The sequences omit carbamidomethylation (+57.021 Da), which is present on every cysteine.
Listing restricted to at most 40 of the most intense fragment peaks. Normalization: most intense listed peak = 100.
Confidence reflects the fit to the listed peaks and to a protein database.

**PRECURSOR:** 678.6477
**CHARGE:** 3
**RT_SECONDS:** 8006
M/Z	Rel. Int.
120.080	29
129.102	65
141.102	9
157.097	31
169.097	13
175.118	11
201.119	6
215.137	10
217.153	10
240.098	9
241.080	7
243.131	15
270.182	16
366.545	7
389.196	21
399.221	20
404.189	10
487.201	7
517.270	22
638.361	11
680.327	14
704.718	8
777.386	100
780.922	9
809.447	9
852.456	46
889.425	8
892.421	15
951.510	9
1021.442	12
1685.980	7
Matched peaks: 175.118 is y1, 404.189 is y3, 517.270 is y4, 680.327 is y5, 777.386 is y6, 389.196 is y6^2, 892.421 is y7, 1021.442 is y8, 157.097 is b1, 270.182 is b2, 399.221 is b3, 129.102 is a1, 215.137 is int. IE-CO, 243.131 is int. IE, 487.201 is int. EVEE
Top hit: [+43.0058]-IIEVEEEQEDPYLNDR, fairly high
Elemental formula: C86H132N22O35 | Matched intensity: 65% | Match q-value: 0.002 | Measured neutral mass: 2032.921 Da

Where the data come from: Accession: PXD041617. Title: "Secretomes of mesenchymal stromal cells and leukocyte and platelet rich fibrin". The origin of the sample is Homo sapiens. Cleaved with trypsin. Precursors were fragmented using HCD; instrument: LTQ Orbitrap Elite.